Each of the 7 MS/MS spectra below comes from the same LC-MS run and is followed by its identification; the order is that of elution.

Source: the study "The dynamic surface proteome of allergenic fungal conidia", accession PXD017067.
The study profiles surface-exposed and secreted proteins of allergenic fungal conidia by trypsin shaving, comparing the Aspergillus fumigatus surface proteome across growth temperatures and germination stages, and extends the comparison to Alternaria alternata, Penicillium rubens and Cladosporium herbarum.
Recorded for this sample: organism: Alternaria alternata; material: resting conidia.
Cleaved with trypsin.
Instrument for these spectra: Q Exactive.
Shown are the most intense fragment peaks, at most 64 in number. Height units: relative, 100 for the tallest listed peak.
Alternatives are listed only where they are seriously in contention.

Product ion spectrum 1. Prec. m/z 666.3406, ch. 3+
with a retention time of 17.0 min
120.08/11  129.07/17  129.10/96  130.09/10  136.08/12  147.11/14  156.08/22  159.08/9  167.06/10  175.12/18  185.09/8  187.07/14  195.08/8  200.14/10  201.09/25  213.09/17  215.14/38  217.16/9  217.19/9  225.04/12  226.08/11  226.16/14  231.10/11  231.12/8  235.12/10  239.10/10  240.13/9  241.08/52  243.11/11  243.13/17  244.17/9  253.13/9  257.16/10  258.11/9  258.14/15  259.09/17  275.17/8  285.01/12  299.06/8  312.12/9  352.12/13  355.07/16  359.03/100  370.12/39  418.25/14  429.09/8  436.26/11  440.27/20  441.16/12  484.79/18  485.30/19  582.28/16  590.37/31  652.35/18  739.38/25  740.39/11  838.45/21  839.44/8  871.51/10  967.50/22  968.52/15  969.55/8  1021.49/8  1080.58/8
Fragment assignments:
- y1, 175.12
- a2, 215.14
- b2, 243.13
- y3, 440.27
- y5, 652.35
- y6, 739.38
- y7, 838.45
- y8, 967.50
- y9, 1080.58
Top candidate: LENQTTETIEVSPDKHR (90%); else AGEENDSDPLARKEPLQK (5%)

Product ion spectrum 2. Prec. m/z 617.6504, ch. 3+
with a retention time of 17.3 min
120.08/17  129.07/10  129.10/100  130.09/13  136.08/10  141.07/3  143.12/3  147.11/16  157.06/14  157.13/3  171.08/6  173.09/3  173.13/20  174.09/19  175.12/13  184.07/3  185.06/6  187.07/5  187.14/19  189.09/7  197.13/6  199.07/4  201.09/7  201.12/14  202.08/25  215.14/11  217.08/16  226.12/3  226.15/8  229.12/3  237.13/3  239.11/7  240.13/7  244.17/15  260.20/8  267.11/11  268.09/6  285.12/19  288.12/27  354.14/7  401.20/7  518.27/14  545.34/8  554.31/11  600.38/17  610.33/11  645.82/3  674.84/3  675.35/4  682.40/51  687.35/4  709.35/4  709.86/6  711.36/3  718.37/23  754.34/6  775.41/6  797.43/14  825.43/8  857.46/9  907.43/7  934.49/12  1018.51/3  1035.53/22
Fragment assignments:
- y1-18, 129.10
- y1-17, 130.09
- y1, 147.11
- a2, 174.09
- b2-18, 184.07
- b2-17, 185.06
- b2, 202.08
- y2, 260.20
- b3-18, 285.12
- int SEA, 288.12
- int THD, 354.14
- int ISEA, 401.20
- y8(2+), 518.27
- y4, 545.34
- y10(2+), 610.33
- y5, 682.40
- y12(2+), 718.37
- y6, 797.43
- y14(2+), 825.43
- y7, 934.49
- y8-17, 1018.51
- y8, 1035.53
Top candidate: NSTISEAITHDHRELK (99%)

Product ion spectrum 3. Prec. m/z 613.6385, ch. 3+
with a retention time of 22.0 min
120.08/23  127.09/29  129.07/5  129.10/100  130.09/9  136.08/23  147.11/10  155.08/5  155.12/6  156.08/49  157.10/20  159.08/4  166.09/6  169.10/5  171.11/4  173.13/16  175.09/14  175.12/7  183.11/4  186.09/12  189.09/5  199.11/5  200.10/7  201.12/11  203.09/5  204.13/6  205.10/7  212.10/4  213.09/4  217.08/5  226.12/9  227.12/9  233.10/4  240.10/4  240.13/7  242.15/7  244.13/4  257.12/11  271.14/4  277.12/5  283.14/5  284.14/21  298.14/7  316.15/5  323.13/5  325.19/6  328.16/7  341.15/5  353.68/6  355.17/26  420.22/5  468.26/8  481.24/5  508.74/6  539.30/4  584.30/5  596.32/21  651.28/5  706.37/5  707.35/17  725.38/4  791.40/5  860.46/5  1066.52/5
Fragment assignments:
- int GA, 129.07
- a2, 129.10
- y1, 156.08
- b2, 157.10
- int SA, 159.08
- int SI-28, 173.13
- int SI-18, 183.11
- int QG, 186.09
- int AGA, 200.10
- int SI, 201.12
- y2, 227.12
- int IQ, 242.15
- a3, 244.13
- int QGA, 257.12
- y3, 284.14
- y4, 355.17
- y5, 468.26
- y6, 539.30
- y7, 596.32
- y8-17, 707.35
Top candidate: GVDNKDQSASIQGAIAGAH (90%)

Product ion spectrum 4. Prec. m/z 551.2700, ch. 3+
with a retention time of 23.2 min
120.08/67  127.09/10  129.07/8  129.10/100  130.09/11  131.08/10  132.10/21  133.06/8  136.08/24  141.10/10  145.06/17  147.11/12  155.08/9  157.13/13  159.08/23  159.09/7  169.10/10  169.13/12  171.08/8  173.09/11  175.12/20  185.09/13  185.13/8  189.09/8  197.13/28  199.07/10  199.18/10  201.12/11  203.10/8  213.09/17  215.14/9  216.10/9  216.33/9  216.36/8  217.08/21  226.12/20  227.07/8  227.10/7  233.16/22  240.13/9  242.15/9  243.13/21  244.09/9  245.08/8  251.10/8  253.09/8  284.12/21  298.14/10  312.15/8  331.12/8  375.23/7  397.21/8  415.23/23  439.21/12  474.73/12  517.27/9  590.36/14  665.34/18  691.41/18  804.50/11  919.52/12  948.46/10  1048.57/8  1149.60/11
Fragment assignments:
- a2, 131.08
- b2, 159.08
- y1, 175.12
- b3, 216.10
- b4, 331.12
- y3, 375.23
- y5, 590.36
- y6, 691.41
- y7, 804.50
- y8, 919.52
- y9, 1048.57
- y10, 1149.60
Top candidate: TGGDTATEDLTSKLSR (90%)

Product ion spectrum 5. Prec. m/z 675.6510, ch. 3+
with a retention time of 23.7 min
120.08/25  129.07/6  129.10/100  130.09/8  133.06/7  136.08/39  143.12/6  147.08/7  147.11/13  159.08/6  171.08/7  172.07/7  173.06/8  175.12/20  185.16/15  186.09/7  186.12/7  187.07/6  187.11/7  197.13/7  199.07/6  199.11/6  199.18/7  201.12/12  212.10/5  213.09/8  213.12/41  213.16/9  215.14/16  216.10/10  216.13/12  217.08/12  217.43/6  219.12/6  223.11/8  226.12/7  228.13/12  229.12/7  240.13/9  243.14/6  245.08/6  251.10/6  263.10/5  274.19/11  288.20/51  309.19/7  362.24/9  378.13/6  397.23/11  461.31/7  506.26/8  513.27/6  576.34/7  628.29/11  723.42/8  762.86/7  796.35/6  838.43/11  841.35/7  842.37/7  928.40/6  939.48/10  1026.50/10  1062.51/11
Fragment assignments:
- imm F, 120.08
- y1-18, 129.10
- y1-17, 130.09
- y1, 147.11
- b2, 199.11
- b3-18, 309.19
- y3, 362.24
- y4, 461.31
- b5, 513.27
- y5, 576.34
- b6, 628.29
- b8-18, 796.35
- y7, 838.43
- b9, 928.40
- y8, 939.48
- y9, 1026.50
Top candidate: (+27.99)-IGKADDEGNASTDFDVSKK (85%)

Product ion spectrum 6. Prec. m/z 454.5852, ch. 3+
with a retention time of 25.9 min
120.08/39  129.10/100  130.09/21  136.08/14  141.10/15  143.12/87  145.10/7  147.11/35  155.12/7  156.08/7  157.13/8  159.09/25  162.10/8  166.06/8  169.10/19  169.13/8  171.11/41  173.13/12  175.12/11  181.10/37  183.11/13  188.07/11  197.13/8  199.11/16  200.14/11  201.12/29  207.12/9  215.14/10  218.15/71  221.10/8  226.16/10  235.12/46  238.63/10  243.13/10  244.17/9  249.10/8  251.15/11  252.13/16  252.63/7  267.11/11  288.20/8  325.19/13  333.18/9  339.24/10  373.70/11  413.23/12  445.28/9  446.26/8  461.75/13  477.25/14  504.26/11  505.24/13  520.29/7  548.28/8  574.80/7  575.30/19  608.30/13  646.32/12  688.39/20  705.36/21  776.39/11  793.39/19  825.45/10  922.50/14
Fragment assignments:
- y1-18, 129.10
- y1-17, 130.09
- a2, 143.12
- y1, 147.11
- b2, 171.11
- y2-18, 200.14
- y2-17, 201.12
- y2, 218.15
- y3, 333.18
- y7(2+), 413.23
- y4, 446.26
- y8(2+), 461.75
- int PHLE, 477.25
- int PTAPH, 504.26
- y5, 575.30
- y6, 688.39
- int PHLEID, 705.36
- y7, 825.45
- y8, 922.50
Top candidate: AVPTAPHLEIDAK (99%)

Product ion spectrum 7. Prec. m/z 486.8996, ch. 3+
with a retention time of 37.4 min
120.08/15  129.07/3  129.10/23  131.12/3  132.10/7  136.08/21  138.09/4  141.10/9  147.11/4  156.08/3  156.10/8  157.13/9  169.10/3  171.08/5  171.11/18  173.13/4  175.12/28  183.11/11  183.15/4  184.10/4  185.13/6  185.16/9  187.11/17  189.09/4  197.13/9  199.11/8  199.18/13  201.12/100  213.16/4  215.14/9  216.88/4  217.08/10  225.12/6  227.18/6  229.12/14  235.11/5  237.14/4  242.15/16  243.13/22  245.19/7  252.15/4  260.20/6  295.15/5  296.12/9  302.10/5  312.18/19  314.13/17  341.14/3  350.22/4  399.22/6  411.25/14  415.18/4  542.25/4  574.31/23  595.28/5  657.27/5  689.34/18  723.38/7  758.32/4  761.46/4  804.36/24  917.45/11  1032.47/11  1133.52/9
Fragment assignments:
- imm Y, 136.08
- int PT-28, 171.11
- y1, 175.12
- int TD-28, 189.09
- int PT, 199.11
- a2, 201.12
- int TD, 217.08
- b2, 229.12
- int VH, 237.14
- y2-17, 295.15
- int PTD-18, 296.12
- y2, 312.18
- int PTD, 314.13
- y3, 411.25
- b5, 542.25
- y4, 574.31
- int PTDIDD, 657.27
- y5, 689.34
- y6, 804.36
- y7, 917.45
- y8, 1032.47
- y9, 1133.52
Top candidate: DLPTDIDDYVHR (99%)